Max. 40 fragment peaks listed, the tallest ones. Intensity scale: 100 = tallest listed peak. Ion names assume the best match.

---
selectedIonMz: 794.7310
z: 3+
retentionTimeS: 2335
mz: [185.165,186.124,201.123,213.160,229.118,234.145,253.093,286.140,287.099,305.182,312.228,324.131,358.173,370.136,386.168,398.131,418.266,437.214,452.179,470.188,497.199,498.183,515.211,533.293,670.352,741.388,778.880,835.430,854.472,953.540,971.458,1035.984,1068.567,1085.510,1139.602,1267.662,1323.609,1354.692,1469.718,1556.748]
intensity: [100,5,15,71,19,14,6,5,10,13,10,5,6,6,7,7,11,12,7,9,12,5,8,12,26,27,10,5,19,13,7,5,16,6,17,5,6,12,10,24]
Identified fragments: a2 = 185.165, y4-NH3++ = 201.123, b2 = 213.160, VE internal = 229.118, y2 = 234.145, HD internal = 253.093, VEG internal = 286.140, GDN internal = 287.099, y3 = 305.182, b3 = 312.228, AHD internal = 324.131, GDNV internal = 386.168, y4 = 418.266, LAHD internal = 437.214, y5 = 533.293, y6 = 670.352, y7 = 741.388, y15++ = 778.880, y8 = 854.472, y9 = 953.540, y19++ = 971.458, y20++ = 1035.984, y10 = 1068.567, y21++ = 1085.510, y11 = 1139.602, y12 = 1267.662, y13 = 1354.692, y14 = 1469.718, y15 = 1556.748
Plausible peptides:
1. VIVEGDNVSDSQADVLAHDIASK [99%]
Chemical formula: C100H164N28O39 | Precursor error: +0.1 ppm | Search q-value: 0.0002 | From protein: Ribonuclease Y (rny, Q8KEF5) | Protein positions: 476-498

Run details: The sample under study is from Chlorobaculum tepidum TLS. Sample details: material: extracellular sulfur globules; time: 20 hours post incubation. Digestion: trypsin. The spectra were recorded with HCD fragmentation.